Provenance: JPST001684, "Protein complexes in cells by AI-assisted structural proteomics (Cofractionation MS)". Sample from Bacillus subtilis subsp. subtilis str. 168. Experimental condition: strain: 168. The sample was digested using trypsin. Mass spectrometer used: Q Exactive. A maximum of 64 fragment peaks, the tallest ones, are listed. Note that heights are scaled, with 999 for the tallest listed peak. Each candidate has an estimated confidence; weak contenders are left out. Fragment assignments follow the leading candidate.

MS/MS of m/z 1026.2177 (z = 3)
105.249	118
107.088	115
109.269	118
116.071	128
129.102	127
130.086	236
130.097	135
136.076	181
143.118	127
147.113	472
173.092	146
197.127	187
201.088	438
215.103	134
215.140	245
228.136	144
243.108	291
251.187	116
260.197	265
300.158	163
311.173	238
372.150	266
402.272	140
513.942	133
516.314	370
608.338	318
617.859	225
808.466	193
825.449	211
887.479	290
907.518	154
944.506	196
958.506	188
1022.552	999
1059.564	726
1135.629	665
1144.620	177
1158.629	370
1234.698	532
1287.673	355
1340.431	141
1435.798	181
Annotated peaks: 129.10: y1-H2O, 130.09: y1-NH3, 147.11: y1, 173.09: int TA, 197.13: b2, 201.09: int AE, 215.10: int VD, 243.11: int NQ, 260.20: y2, 372.15: int NQE, 402.27: y4, 516.31: y5, 608.34: b6, 808.47: b8, 887.48: y8, 907.52: b9, 958.51: y9, 1022.55: b10, 1059.56: y10, 1135.63: b11, 1158.63: y11, 1234.70: b12, 1287.67: y12
Call: VPTPNVSLVDLVAELNQEVTAE[+14.0157]EVNAALK
Confidence: 45%
Other candidates: VPTPNVSLVDLVAELNQEVTAEE[+14.0157]VNAALK [45%]
Taxon: Bacillus subtilis